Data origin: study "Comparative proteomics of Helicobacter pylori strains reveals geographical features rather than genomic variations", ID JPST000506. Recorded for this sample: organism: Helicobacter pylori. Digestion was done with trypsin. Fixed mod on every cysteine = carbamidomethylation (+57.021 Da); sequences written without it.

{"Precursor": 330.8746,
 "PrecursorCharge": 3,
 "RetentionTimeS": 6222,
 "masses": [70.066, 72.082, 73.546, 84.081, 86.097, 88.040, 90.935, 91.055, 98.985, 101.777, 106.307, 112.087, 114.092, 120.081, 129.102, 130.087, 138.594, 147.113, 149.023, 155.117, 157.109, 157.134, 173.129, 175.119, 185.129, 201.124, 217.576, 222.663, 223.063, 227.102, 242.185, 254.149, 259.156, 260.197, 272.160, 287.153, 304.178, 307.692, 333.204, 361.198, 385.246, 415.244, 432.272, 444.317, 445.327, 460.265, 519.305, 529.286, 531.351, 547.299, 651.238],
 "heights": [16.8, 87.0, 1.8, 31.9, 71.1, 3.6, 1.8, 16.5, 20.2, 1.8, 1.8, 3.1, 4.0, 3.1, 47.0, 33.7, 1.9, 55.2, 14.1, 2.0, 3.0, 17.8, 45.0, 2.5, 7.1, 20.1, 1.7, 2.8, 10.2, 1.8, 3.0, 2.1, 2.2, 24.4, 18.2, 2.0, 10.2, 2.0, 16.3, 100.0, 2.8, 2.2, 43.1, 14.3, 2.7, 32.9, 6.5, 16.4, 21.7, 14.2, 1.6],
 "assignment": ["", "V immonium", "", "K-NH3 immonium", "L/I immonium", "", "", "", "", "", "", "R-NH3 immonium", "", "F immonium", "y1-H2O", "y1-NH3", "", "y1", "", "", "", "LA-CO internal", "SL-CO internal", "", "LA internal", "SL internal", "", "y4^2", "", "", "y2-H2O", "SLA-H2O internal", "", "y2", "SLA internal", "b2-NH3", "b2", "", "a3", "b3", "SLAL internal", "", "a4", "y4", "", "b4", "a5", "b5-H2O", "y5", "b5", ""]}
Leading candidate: RFGVSLALK
Probability correct: 0.99
Could also be: n/a
Monoisotopic mass: 989.6022 Da
Precursor mass error: -0.2 ppm
Cleavages seen: 6 of 8
Observed mass: 989.602 Da
Order taken from the database: R1-F2, L6-A7